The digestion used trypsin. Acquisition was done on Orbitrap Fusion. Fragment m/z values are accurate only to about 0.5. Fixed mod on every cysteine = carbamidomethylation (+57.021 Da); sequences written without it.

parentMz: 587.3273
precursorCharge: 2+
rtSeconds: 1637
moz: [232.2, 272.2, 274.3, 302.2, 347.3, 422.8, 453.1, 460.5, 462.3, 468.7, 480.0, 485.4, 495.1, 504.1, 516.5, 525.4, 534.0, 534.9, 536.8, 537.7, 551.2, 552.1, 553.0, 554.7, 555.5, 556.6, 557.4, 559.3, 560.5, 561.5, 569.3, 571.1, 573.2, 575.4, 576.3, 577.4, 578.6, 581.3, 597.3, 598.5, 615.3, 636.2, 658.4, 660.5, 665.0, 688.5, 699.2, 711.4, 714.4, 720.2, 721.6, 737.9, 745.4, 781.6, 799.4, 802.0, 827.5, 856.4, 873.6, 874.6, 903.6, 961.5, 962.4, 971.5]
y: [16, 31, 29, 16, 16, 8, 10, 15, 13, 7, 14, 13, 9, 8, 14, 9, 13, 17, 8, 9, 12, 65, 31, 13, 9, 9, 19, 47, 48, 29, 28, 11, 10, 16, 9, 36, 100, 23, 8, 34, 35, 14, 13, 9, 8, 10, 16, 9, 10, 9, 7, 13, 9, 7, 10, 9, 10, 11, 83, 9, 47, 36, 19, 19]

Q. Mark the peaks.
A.
232.2	y2
347.3	y3
460.5	y4
559.3	y5
658.4	y6
745.4	y7
961.5	y9
516.5	b5
615.3	b6
714.4	b7
827.5	b8
597.3	b6-18
578.6	parent-18^2
962.4	y9 iso1

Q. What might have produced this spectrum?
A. VLDTSVVIDGR
Match probability: 99%

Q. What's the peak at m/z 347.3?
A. m/z 347.3 is identified as y3, representing the last 3 residues (DGR), charge 1+.

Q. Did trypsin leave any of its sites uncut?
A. No.

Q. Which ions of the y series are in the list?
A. y2, y3, y4, y5, y6, y7 and y9.